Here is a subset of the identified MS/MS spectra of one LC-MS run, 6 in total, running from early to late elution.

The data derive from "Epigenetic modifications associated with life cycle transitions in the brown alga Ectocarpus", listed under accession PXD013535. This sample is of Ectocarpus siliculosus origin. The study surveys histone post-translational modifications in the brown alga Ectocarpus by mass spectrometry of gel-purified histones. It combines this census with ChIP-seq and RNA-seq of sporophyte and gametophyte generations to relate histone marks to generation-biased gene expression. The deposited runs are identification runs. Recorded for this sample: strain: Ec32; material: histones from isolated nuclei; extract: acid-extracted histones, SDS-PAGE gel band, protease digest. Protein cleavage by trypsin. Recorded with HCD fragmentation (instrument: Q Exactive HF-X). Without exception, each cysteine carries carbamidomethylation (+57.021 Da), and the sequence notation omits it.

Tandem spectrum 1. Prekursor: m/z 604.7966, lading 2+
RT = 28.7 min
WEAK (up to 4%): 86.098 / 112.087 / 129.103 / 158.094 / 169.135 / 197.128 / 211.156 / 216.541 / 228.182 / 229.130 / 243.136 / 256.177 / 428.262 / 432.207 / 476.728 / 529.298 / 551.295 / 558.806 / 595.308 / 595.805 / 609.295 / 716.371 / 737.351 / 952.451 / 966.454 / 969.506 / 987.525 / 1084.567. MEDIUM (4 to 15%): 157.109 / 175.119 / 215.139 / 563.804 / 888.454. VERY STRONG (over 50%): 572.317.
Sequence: EITQQMETTK
Probability: 90%
Elemental formula: C49H85N13O20S
Neutral mass: 1207.579 Da
Peak assignments: {"86.098": "immonium L/I", "129.103": "y1-H2O", "215.139": "a2", "243.136": "b2", "609.295": "y5", "737.351": "y6", "966.454": "y8"}

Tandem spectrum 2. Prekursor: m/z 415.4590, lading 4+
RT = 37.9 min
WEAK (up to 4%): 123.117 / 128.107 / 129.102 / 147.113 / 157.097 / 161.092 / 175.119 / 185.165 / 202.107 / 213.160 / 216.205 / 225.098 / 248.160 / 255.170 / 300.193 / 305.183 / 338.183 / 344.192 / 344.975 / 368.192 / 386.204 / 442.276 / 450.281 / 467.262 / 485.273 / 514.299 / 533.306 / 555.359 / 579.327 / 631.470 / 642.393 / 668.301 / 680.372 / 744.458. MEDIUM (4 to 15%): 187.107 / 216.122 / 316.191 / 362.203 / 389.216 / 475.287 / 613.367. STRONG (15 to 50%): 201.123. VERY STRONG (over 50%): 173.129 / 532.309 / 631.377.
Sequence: DVSHLAGSDPTEFRK
Probability: 90%
Elemental formula: C71H111N21O25
Neutral mass: 1657.807 Da
Peak assignments: {"129.102": "y1-H2O", "147.113": "y1", "187.107": "a2", "389.216": "y6^2+", "450.281": "y3", "579.327": "y4", "680.372": "y5"}
Looks chimeric with: SLVGLGGTK (2+), giving b2 201.123, y2 248.160, b3 300.193, y3 305.183, y4 362.203, y5 475.287, y6 532.309, y7 631.377, y8 744.458

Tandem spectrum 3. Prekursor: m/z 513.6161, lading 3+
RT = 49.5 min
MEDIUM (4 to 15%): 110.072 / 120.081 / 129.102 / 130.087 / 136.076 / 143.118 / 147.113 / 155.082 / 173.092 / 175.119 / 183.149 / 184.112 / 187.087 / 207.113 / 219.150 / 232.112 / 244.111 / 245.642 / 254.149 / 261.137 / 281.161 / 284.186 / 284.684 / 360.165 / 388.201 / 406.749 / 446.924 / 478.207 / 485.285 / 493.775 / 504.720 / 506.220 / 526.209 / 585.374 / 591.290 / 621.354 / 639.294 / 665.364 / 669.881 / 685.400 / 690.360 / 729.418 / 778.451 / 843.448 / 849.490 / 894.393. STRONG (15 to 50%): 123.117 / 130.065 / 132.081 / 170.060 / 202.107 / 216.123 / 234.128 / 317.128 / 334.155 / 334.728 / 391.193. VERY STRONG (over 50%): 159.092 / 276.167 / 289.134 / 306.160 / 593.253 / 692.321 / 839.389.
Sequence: EAPGVVHAIYQGGLK
Probability: 90%
Elemental formula: C70H111N19O20
Neutral mass: 1537.826 Da
Peak assignments: {"110.072": "immonium H", "129.102": "y1-H2O", "130.087": "y1-NH3", "136.076": "immonium Y", "147.113": "y1", "173.092": "a2", "446.924": "y13^3+", "493.775": "y9^2+", "621.354": "y12^2+", "665.364": "y6", "669.881": "y13^2+", "690.360": "b7", "778.451": "y7", "849.490": "y8"}
Looks chimeric with: WFVSDDTR (2+), giving y1 175.119, y2 276.167, b2 334.155, y3 391.193, y4 506.220, y5 593.253, y6 692.321, y7 839.389

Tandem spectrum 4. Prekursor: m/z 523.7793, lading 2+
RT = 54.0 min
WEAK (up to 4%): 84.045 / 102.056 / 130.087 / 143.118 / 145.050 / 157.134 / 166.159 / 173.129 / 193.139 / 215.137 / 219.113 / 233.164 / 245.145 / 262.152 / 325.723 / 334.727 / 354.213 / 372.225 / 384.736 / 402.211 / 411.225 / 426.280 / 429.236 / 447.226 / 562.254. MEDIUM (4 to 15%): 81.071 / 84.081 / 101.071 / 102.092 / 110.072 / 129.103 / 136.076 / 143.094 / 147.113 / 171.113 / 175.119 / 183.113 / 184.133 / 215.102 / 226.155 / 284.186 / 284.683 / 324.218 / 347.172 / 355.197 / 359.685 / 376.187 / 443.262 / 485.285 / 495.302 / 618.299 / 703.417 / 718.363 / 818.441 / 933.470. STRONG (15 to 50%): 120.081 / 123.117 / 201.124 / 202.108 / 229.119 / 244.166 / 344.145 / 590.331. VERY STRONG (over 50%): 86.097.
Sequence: LDDIFAQPK
Probability: 99%
Elemental formula: C48H75N11O15
Neutral mass: 1045.544 Da
Peak assignments: {"84.045": "immonium Q-NH3", "84.081": "immonium K-NH3", "86.097": "immonium L/I", "101.071": "immonium Q", "120.081": "immonium F", "129.103": "y1-H2O", "130.087": "y1-NH3", "147.113": "y1", "201.124": "a2", "219.113": "FA internal", "226.155": "y2-H2O", "229.119": "b2", "244.166": "y2", "344.145": "b3", "347.172": "FAQ internal", "354.213": "y3-H2O", "355.197": "y3-NH3", "372.225": "y3", "376.187": "DIF internal", "443.262": "y4", "447.226": "DIFA internal", "590.331": "y5", "703.417": "y6", "818.441": "y7", "933.470": "y8"}

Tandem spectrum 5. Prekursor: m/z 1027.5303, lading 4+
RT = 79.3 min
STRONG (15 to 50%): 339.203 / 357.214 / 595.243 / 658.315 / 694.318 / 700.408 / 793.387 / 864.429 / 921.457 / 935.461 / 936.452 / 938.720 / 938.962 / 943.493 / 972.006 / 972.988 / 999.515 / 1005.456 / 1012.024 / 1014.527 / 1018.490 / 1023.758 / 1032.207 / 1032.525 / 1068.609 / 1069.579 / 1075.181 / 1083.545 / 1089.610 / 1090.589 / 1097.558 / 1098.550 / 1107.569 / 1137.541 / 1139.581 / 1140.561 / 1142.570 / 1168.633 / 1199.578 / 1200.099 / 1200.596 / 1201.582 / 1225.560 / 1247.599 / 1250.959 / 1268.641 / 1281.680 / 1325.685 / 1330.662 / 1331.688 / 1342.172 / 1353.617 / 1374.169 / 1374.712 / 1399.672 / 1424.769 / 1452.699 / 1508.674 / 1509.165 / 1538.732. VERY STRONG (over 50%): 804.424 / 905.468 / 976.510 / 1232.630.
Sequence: DKLPFVQDAPTIVFGADVNHPGAGNVSKPSIAAVVASM(ox)DR
Probability: 90%
Elemental formula: C181H288N50O57S
Neutral mass: 4106.092 Da
Peak assignments: {"339.203": "b3-H2O", "357.214": "b3", "595.243": "y5", "694.318": "y6", "700.408": "b6", "793.387": "y7", "864.429": "y8", "935.461": "y9", "943.493": "b8", "972.006": "y20^2+", "999.515": "y30^3+", "1014.527": "b9", "1097.558": "y22^2+", "1168.633": "y12-CH4SO", "1232.630": "y12", "1250.959": "y37^3+", "1268.641": "y26^2+", "1325.685": "b12", "1330.662": "b26^2+", "1342.172": "y27^2+", "1374.169": "b27^2+", "1424.769": "b13"}

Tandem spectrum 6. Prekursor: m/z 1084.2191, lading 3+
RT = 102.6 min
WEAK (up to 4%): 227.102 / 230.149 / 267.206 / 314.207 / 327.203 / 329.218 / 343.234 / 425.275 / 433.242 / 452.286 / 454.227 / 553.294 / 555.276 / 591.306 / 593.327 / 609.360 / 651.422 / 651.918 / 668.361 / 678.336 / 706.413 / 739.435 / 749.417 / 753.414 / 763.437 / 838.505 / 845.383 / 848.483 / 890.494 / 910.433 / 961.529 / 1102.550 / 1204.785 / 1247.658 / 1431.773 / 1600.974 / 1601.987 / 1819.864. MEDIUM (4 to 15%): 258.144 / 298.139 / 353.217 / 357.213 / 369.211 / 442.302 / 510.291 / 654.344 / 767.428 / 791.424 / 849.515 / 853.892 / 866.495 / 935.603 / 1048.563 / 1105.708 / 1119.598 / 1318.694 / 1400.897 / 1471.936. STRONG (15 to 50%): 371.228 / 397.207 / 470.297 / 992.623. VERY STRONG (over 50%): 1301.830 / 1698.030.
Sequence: SSNTMLFSDRPADVNALIAQASAVLSSAGAASK
Probability: 90%
Elemental formula: C137H228N40O49S
Neutral mass: 3249.635 Da
Peak assignments: {"433.242": "y5", "591.306": "y7", "678.336": "y8", "791.424": "y9", "845.383": "b16-NH3^2+", "853.892": "b16^2+", "890.494": "y10", "910.433": "b17^2+", "961.529": "y11", "1048.563": "y12", "1119.598": "y13", "1247.658": "y14", "1318.694": "y15", "1431.773": "y16", "1819.864": "b17"}
Looks chimeric with: IVTGVPEAVPVIGPPIVQLLR (2+), giving b3 314.207, b4 371.228, b5 470.297, b8 767.428, b9 866.495, y8 935.603, y9 992.623, y10 1105.708, y12 1301.830, y13 1400.897, y14 1471.936, y15 1600.974, y16 1698.030